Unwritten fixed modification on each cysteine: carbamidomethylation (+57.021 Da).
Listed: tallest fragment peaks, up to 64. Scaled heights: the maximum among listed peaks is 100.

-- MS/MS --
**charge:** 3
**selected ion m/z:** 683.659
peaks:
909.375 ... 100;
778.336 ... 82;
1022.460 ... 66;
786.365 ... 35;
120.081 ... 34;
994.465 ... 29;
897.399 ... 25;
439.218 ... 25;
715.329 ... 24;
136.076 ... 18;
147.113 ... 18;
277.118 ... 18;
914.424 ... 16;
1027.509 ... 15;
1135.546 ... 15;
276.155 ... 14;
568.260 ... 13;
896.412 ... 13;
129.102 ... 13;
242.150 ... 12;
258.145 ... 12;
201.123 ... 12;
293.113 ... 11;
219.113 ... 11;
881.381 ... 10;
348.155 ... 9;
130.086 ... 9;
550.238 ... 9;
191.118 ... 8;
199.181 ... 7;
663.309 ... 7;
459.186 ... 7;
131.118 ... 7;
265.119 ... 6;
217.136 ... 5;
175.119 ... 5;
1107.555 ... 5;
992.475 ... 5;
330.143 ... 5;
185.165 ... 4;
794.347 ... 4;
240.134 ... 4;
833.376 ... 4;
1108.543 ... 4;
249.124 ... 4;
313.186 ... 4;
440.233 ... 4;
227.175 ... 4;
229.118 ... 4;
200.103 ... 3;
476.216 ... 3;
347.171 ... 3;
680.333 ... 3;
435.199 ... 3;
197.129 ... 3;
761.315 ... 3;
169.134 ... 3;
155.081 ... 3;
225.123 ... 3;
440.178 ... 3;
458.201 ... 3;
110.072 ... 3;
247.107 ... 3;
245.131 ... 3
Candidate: DLDRYDMILQAFEYEK
Confidence: high, 99%
Close rivals: none close
Molecular formula: C92H137N21O30S; Theoretical neutral mass: 2047.9561 Da; Bonds covered: 12 of 15; Neutral mass: 2047.955 Da; Stretches of unproven order: D1-L2, D3-Y5
Peak assignments: imm F at 120.08 | y1-H2O at 129.10 | y1-NH3 at 130.09 | imm Y at 136.08 | y1 at 147.11 | int. AF-CO at 191.12 | int. IL-CO at 199.18 | int. QA at 200.10 | a2 at 201.12 | int. MI-CO at 217.14 | int. AF at 219.11 | int. IL at 227.18 | b2 at 229.12 | int. LQ at 242.15 | int. MI at 245.13 | int. FE-CO at 249.12 | y2-H2O at 258.15 | int. EY-CO at 265.12 | y2 at 276.16 | int. FE at 277.12 | int. EY at 293.11 | int. LQA at 313.19 | int. AFE-H2O at 330.14 | int. QAF at 347.17 | int. AFE at 348.16 | int. DRY at 435.20 | y3 at 439.22 | int. FEY at 440.18 | int. QAFE at 476.22 | y4 at 568.26 | b5 at 663.31 | y5 at 715.33 | b6-NH3 at 761.32 | b6 at 778.34 | y6 at 786.37 | a7 at 881.38 | y7-H2O at 896.41 | y7-NH3 at 897.40 | b7 at 909.38 | y7 at 914.42 | a8 at 994.47 | b8 at 1022.46 | y8 at 1027.51 | a9 at 1107.56 | b9 at 1135.55

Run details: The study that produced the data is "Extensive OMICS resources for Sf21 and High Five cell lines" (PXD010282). Organisms in this study: Spodoptera frugiperda and Trichoplusia ni. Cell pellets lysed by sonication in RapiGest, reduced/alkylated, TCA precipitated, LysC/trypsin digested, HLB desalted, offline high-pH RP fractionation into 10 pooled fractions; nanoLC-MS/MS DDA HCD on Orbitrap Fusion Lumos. Digestion protease: trypsin. Note that fragments of known charge are reported as if singly charged.